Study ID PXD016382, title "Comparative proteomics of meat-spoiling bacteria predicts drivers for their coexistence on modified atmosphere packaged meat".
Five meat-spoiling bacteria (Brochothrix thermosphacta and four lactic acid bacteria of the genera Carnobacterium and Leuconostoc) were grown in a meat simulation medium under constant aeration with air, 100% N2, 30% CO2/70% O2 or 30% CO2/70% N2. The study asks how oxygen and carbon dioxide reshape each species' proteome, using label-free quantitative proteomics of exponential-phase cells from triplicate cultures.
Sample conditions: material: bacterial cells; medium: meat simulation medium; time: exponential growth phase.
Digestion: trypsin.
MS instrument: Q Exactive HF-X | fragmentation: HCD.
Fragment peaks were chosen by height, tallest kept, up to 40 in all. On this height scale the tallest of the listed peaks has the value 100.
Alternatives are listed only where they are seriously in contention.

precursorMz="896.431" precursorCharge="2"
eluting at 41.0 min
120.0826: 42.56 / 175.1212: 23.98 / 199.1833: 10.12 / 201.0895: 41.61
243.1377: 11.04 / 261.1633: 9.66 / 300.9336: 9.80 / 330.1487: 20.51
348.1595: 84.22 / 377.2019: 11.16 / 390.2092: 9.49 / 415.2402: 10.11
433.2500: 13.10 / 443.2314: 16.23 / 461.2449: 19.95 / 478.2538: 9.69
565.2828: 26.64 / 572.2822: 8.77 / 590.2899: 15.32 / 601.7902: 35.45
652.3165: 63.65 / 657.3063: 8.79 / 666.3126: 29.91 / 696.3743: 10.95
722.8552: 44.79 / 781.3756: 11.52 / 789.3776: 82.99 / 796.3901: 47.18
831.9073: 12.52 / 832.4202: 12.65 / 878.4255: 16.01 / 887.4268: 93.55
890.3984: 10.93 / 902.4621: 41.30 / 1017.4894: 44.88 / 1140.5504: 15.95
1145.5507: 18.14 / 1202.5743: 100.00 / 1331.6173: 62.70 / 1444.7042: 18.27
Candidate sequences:
1. EAFLEGQDIHSSTAMR	secure, 99%
Explained intensity: 93% | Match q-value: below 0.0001
Fragment ions: y1 = 175.1212, y3 = 377.2019, y4 = 478.2538, y5 = 565.2828, y6 = 652.3165, y7 = 789.3776, y8 = 902.4621, y9 = 1017.4894, y10 = 1145.5507, y11 = 1202.5743, y11++ = 601.7902, y12 = 1331.6173, y12++ = 666.3126, y13 = 1444.7042, y13++ = 722.8552, y14++ = 796.3901, y15++ = 831.9073, b2 = 201.0895, b3 = 348.1595, b4 = 461.2449, b5 = 590.2899, b8 = 890.3984, b10 = 1140.5504, y12-H2O++ = 657.3063, b3-H2O = 330.1487, b4-H2O = 443.2314, b5-H2O = 572.2822, a4 = 433.2500, precursor-H2O++ = 887.4268, int LE = 243.1377, int FL = 261.1633, int FLE = 390.2092, F immonium = 120.0826